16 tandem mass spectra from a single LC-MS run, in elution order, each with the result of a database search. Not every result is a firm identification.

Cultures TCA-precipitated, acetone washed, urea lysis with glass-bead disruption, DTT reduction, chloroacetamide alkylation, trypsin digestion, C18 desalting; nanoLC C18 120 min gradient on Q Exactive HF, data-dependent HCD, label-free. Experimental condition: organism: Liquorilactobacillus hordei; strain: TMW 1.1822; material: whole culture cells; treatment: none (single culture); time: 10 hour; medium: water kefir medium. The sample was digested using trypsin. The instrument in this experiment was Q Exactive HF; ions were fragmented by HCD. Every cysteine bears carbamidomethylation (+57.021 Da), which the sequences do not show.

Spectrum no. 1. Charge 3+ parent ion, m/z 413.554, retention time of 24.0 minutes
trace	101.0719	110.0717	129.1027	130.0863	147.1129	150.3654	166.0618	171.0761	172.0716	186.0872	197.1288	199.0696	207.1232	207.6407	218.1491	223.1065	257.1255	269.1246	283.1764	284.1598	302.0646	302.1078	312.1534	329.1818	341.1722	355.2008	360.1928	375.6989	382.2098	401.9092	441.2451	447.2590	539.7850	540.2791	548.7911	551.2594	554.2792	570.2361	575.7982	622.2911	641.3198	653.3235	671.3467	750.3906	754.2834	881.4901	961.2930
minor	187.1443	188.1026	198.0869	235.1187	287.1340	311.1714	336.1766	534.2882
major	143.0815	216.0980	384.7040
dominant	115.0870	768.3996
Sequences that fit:
#1 AANTIPHSTGAAK | 99%
PTMs: none
Neutral mass: 1237.640 Da
Peaks accounted for:
110.0717 → Imm-H
115.0870 → a2
129.1027 → y1-18
130.0863 → y1-17
143.0815 → b2
147.1129 → y1
186.0872 → internal-AN
188.1026 → internal-NT-28
198.0869 → internal-NT-18
207.1232 → internal-PH-28
216.0980 → internal-NT
218.1491 → y2
235.1187 → internal-PH
257.1255 → b3
269.1246 → internal-ANT-18
287.1340 → internal-ANT
329.1818 → y4-17
336.1766 → y7^2
375.6989 → y8-18^2
384.7040 → y8^2
441.2451 → y9^2
447.2590 → y5
534.2882 → y6
539.7850 → y11-18^2
540.2791 → y11-17^2
548.7911 → y11^2
551.2594 → internal-PHSTGA
575.7982 → y12-17^2
671.3467 → y7
750.3906 → y8-18
768.3996 → y8
881.4901 → y9

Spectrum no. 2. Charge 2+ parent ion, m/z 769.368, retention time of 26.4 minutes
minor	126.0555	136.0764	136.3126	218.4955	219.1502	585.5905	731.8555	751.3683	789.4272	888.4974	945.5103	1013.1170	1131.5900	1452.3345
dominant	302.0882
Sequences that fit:
#1 FVKREEVGGESNEG as its M+1 isotope | 80%
#2 something unlisted | 20%
Neutral mass: 1536.721 Da (M+1 peak)
Peaks accounted for:
219.1502 → a2
789.4272 → b6
888.4974 → b7
945.5103 → b8
1131.5900 → b10

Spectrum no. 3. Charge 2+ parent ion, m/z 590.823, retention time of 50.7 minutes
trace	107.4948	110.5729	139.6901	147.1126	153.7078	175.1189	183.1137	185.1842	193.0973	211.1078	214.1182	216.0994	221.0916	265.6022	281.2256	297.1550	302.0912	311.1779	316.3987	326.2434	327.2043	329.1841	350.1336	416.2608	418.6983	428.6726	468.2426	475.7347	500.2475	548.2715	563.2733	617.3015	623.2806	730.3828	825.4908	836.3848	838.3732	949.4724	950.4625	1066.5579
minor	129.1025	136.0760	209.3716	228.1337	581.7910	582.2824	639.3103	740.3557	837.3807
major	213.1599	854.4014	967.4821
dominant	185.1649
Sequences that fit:
#1 LVINTGNGTYK as its M+1 isotope | 99%
PTMs: none
Neutral mass: 1179.631 Da (M+1 peak)
Peaks accounted for:
129.1025 → y1-18
136.0760 → Imm-Y
147.1126 → y1
185.1649 → a2
213.1599 → b2
216.0994 → internal-NT
228.1337 → internal-IN
326.2434 → b3
327.2043 → internal-VIN
329.1841 → internal-INT
418.6983 → y8-18^2
468.2426 → y4
475.7347 → y9-17^2
582.2824 → y5
639.3103 → y6
740.3557 → y7
836.3848 → y8-18
837.3807 → y8-17
854.4014 → y8
949.4724 → y9-18
950.4625 → y9-17
967.4821 → y9
1066.5579 → y10

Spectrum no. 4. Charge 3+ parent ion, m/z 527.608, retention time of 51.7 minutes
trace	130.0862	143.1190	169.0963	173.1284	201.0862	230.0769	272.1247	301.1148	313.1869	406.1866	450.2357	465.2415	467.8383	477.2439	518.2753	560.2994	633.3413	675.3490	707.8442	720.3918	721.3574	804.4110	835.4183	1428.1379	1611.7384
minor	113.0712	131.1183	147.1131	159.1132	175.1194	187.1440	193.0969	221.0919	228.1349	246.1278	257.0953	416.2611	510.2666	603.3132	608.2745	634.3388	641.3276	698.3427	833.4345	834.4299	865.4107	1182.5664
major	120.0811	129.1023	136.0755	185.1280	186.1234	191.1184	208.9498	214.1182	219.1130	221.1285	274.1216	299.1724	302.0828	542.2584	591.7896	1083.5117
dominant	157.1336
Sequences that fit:
#1 ALNVVSNDEKTSFR as its M+1 isotope | 90%
PTMs: none
Neutral mass: 1579.802 Da (M+1 peak)
Peaks accounted for:
120.0811 → Imm-F
157.1336 → a2
175.1194 → y1
185.1280 → b2
299.1724 → b3
313.1869 → internal-NVV
510.2666 → y4
542.2584 → y9^2
591.7896 → y10^2
641.3276 → y11^2
698.3427 → y12^2
865.4107 → y7-17
1083.5117 → y9
1182.5664 → y10

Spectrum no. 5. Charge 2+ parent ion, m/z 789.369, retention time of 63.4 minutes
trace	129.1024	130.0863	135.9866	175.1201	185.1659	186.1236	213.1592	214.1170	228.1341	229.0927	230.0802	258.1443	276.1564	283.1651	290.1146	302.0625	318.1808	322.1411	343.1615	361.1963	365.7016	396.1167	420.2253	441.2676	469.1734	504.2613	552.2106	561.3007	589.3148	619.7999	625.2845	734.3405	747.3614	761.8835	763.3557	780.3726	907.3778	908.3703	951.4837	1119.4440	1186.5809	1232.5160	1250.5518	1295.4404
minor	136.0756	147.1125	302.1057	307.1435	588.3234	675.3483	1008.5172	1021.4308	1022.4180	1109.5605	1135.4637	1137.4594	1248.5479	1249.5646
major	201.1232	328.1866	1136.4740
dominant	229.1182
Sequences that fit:
#1 DLVINNCENDLEK as its M+2 isotope | 99%
PTMs: only the fixed ones
Neutral mass: 1576.723 Da (M+2 peak)
Peaks accounted for:
129.1024 → y1-18
130.0863 → y1-17
147.1125 → y1
185.1659 → internal-LV-28
201.1232 → a2
213.1592 → internal-LV
228.1341 → internal-IN
229.0927 → internal-NN
229.1182 → b2
258.1443 → y2-18
276.1564 → y2
328.1866 → b3
343.1615 → internal-NDL
441.2676 → b4
504.2613 → y4
747.3614 → y6
907.3778 → y7
1021.4308 → y8
1135.4637 → y9
1136.4740 → y9+i
1248.5479 → y10

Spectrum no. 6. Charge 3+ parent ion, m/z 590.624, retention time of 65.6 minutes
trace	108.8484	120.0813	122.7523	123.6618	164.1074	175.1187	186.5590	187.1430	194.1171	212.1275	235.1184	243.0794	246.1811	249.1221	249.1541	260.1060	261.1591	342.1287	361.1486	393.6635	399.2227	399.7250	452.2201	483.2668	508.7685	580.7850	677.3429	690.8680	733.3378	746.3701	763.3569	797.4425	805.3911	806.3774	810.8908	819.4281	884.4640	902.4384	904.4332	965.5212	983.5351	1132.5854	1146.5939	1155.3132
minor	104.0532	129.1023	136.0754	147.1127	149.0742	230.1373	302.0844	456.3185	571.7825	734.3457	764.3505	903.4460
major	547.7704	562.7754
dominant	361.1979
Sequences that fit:
#1 MQEPHYVSPEDPLVK as its M+1 isotope | 99%
PTMs: none
Neutral mass: 1768.850 Da (M+1 peak)
Peaks accounted for:
104.0532 → Imm-M
129.1023 → y1-18
136.0754 → Imm-Y
147.1127 → y1
243.0794 → b2-17
246.1811 → y2
260.1060 → b2
342.1287 → internal-PED
361.1486 → a3
393.6635 → b6^2
399.2227 → y7^2
399.7250 → y7^2+i
456.3185 → y4
483.2668 → y9-18^2
690.8680 → y12^2
746.3701 → y13-18^2
797.4425 → y7
810.8908 → y14-17^2
819.4281 → y14^2
884.4640 → y8
965.5212 → y9-18
983.5351 → y9
1146.5939 → y10

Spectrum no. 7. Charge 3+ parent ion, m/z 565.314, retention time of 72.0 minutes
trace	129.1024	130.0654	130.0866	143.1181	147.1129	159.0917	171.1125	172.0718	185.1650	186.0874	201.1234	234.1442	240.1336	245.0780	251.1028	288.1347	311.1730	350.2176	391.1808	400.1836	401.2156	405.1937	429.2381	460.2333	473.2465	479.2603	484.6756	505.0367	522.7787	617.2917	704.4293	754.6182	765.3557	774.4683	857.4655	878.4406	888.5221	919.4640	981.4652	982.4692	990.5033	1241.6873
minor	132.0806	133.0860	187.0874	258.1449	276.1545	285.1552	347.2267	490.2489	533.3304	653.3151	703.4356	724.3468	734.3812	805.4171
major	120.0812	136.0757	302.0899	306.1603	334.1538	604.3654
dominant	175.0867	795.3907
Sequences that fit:
#1 LVHEPSAANAVASVISK as its M+1 isotope | 99%
PTMs: none
Neutral mass: 1692.920 Da (M+1 peak)
Peaks accounted for:
129.1024 → y1-18
130.0866 → y1-17
147.1129 → y1
185.1650 → a2
234.1442 → y2
240.1336 → b4^2
258.1449 → internal-VAS
285.1552 → internal-NAV
347.2267 → y3
350.2176 → b3
460.2333 → b9^2
479.2603 → b4
533.3304 → y5
604.3654 → y6
703.4356 → y7
734.3812 → b7
774.4683 → y8
805.4171 → b8
888.5221 → y9
919.4640 → b9
990.5033 → b10

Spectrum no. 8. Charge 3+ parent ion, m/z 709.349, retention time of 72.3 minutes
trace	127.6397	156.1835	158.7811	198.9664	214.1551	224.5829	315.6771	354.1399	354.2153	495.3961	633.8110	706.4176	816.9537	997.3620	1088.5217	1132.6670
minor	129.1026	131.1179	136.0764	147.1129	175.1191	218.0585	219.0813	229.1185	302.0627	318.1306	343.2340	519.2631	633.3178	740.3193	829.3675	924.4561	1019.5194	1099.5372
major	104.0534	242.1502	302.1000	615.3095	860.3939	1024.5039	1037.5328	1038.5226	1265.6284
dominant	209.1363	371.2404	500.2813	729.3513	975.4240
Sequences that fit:
#1 IQIIHTDSEIDMNDEPVR as its M+1 isotope | 99%
PTMs: none
Neutral mass: 2125.025 Da (M+1 peak)
Peaks accounted for:
104.0534 → Imm-M
175.1191 → y1
214.1551 → a2
229.1185 → internal-ID
242.1502 → b2
354.1399 → internal-HTD
354.2153 → y3-17
371.2404 → y3
500.2813 → y4
519.2631 → b9^2
615.3095 → y5
633.3178 → b11^2
706.4176 → b6
729.3513 → y6
829.3675 → y14^2
860.3939 → y7
975.4240 → y8
1019.5194 → b9-18
1037.5328 → b9
1088.5217 → y9
1265.6284 → b11

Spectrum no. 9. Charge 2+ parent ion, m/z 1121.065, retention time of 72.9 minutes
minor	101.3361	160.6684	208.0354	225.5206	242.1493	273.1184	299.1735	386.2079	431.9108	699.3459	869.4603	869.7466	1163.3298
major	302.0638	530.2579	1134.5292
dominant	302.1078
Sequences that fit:
#1 SNAIVVTNDDQTLGIGAGQPNR as its M+1 isotope | 55%
#2 something unlisted | 45%
Neutral mass: 2240.115 Da (M+1 peak)
Peaks accounted for:
273.1184 → b3
386.2079 → b4
699.3459 → y7
869.4603 → y9

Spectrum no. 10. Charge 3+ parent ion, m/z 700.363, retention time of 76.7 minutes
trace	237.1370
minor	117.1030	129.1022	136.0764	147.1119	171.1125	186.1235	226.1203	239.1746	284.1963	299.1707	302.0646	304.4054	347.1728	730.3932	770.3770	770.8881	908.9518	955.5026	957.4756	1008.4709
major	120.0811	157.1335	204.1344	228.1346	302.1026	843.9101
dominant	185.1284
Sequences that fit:
#1 LAVQFAFNKADYNAQNVGK as its M+1 isotope | 90%
PTMs: none
Neutral mass: 2098.067 Da (M+1 peak)
Peaks accounted for:
120.0811 → Imm-F
129.1022 → y1-18
136.0764 → Imm-Y
147.1119 → y1
157.1335 → a2
171.1125 → internal-AV
185.1284 → b2
186.1235 → y2-18
204.1344 → y2
228.1346 → internal-VQ
284.1963 → b3
299.1707 → internal-AVQ
347.1728 → internal-QFA
730.3932 → y7
770.3770 → y14^2
843.9101 → y15^2
957.4756 → y17^2
1008.4709 → y9

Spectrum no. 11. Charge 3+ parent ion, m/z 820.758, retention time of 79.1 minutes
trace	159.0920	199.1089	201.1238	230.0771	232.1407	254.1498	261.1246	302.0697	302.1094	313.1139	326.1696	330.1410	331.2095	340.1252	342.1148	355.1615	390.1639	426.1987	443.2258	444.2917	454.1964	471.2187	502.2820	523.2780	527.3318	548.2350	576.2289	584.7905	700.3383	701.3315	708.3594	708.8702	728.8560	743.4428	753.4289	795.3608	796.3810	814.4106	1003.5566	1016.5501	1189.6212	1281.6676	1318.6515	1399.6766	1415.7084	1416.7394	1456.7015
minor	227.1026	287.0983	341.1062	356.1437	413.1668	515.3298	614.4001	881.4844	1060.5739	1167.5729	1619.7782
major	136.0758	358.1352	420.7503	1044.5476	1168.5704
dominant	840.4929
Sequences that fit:
#1 ISAVRPEQYPEEGYPEVALVGR as its M+1 isotope | 99%
PTMs: none
Neutral mass: 2459.252 Da (M+1 peak)
Peaks accounted for:
136.0758 → Imm-Y
199.1089 → internal-PE-28
201.1238 → b2
227.1026 → internal-PE
232.1407 → y2
254.1498 → b3-18
261.1246 → internal-YP
326.1696 → internal-PEV
331.2095 → y3
355.1615 → internal-PEQ
356.1437 → internal-PEE
390.1639 → internal-YPE
413.1668 → internal-PEEG
420.7503 → y8^2
444.2917 → y4
502.2820 → y9^2
515.3298 → y5
527.3318 → b5
576.2289 → internal-PEEGY
614.4001 → y6
700.3383 → b12^2
708.3594 → y13^2
728.8560 → b13^2
743.4428 → y7
753.4289 → b7
814.4106 → prec-18^3
840.4929 → y8
881.4844 → b8
1003.5566 → y9
1016.5501 → a9
1044.5476 → b9
1060.5739 → y10
1189.6212 → y11
1318.6515 → y12
1399.6766 → b12
1415.7084 → y13
1456.7015 → b13
1619.7782 → b14

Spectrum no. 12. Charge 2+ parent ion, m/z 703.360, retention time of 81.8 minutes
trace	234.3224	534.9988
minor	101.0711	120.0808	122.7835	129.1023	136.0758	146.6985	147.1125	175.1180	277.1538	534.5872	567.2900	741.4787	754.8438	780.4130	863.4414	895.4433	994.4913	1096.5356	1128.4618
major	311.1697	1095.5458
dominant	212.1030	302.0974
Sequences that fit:
#1 PNVTVDAAALCFK | 99%
PTMs: only the fixed ones
Neutral mass: 1404.705 Da
Peaks accounted for:
120.0808 → Imm-F
129.1023 → y1-18
147.1125 → y1
212.1030 → b2
277.1538 → y2-17
311.1697 → b3
567.2900 → y4
780.4130 → y7
895.4433 → y8
994.4913 → y9
1095.5458 → y10

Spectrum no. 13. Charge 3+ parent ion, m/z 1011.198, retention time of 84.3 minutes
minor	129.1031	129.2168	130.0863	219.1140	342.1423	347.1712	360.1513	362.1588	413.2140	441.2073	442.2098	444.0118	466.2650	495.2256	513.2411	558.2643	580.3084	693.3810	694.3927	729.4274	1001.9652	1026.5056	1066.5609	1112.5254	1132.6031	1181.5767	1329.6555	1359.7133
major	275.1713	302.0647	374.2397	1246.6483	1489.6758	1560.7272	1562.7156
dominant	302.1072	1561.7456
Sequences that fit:
#1 KFNANPDLLNSSTVAVINSSTQQQVVQK as its M+1 isotope | 45%
#2 KFNANPDLLN(deam)SSTVAVINSSTQQQVVQK | 10%
#3 something unlisted | 45%
Either deamidation, or the instrument picked a heavier isotope.
Neutral mass: 3030.572 Da (M+1 peak)
Peaks accounted for (top candidate):
129.1031 → y1-18
130.0863 → y1-17
275.1713 → y2
374.2397 → y3
558.2643 → b5-17
729.4274 → y6
1132.6031 → y10
1246.6483 → y11
1359.7133 → y12

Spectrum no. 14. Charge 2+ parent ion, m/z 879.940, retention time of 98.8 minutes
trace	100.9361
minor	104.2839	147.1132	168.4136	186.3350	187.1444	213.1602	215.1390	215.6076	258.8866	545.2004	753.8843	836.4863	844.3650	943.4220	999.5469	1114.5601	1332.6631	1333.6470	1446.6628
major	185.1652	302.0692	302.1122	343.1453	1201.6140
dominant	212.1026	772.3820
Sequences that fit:
#1 ITPNMSDYTFSQLIK as its M+1 isotope | 99%
PTMs: none
Neutral mass: 1757.865 Da (M+1 peak)
Peaks accounted for:
147.1132 → y1
187.1444 → a2
215.1390 → b2
343.1453 → internal-PNM
545.2004 → internal-PNMSD
772.3820 → y13^2
836.4863 → y7
999.5469 → y8
1114.5601 → y9
1201.6140 → y10
1332.6631 → y11

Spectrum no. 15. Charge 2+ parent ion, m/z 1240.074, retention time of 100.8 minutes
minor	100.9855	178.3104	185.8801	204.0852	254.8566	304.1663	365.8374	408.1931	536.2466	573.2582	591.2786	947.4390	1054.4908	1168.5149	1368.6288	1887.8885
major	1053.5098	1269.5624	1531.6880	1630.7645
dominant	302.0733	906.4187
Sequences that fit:
#1 FGVATDGAEVYVTDFPCLQCTK as its M+1 isotope | 90%
PTMs: only the fixed ones
Neutral mass: 2478.133 Da (M+1 peak)
Peaks accounted for:
304.1663 → b3
408.1931 → y3
536.2466 → y4
591.2786 → b6
906.4187 → y7
1168.5149 → y9
1269.5624 → y10
1368.6288 → y11
1531.6880 → y12
1630.7645 → y13

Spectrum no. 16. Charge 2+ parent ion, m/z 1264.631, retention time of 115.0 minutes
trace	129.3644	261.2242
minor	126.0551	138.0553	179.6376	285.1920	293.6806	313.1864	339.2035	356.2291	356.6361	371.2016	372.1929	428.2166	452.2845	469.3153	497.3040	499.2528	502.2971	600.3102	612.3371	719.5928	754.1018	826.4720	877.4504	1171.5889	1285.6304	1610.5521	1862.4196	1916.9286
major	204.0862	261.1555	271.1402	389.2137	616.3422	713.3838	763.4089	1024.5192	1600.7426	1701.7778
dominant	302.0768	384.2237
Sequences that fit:
#1 IAGAALDTLTGEENFFNFNLQNK as its M+1 isotope | 99%
PTMs: none
Neutral mass: 2527.247 Da (M+1 peak)
Peaks accounted for:
261.1555 → y2
271.1402 → internal-AGAA
285.1920 → a4
313.1864 → b4
356.2291 → a5
371.2016 → y3-18
384.2237 → b5
389.2137 → y3
469.3153 → a6
497.3040 → b6
502.2971 → y4
612.3371 → b7
616.3422 → y5
713.3838 → b8
763.4089 → y6
826.4720 → b9
877.4504 → y7
1024.5192 → y8
1171.5889 → y9
1285.6304 → y10
1600.7426 → y13
1701.7778 → y14